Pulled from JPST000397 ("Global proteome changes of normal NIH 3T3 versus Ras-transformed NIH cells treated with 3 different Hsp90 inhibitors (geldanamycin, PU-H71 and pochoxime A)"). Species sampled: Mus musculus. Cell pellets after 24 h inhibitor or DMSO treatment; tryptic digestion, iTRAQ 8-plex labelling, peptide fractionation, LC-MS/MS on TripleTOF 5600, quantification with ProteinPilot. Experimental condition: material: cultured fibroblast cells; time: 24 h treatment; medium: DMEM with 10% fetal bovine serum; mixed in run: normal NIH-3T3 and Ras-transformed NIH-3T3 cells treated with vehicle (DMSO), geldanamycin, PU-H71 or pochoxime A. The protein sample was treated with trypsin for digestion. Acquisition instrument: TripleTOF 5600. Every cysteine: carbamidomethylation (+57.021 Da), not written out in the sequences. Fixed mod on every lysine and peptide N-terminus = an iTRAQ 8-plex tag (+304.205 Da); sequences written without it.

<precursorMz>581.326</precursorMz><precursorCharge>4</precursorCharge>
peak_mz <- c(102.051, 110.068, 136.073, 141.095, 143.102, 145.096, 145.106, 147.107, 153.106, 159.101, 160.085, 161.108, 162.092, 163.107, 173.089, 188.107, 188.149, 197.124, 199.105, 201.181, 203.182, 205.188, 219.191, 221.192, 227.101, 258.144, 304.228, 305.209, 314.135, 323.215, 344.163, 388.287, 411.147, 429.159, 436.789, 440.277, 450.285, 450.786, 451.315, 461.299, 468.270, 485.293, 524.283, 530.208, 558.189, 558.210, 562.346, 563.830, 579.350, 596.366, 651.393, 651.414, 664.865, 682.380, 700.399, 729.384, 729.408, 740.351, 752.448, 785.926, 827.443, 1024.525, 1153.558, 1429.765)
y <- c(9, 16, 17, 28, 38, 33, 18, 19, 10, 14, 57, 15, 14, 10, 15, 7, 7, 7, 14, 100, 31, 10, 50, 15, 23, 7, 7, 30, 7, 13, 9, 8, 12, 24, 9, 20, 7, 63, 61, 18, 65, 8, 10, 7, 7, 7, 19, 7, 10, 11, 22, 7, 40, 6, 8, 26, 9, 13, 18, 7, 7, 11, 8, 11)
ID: YKPESDELTAEK, 0.99
Modifications: only the fixed ones
Formula: C82[13C]21H168N23[15N]3O33
Calculated mass: 2321.2883 Da
Matched intensity: 35%
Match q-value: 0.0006
Neutral mass: 2321.275 Da
Annotated peaks: [(451.315, "y1+"), (651.393, "y3+"), (752.448, "y4+"), (468.270, "b1+"), (450.786, "b2++"), (563.830, "b4++"), (664.865, "b6++"), (729.384, "b7++"), (785.926, "b8++"), (562.346, "y2-H2O+"), (827.443, "b9-H2O++"), (440.277, "a1+"), (429.159, "int. PESD"), (136.073, "imm. Y"), (305.209, "intact tag")]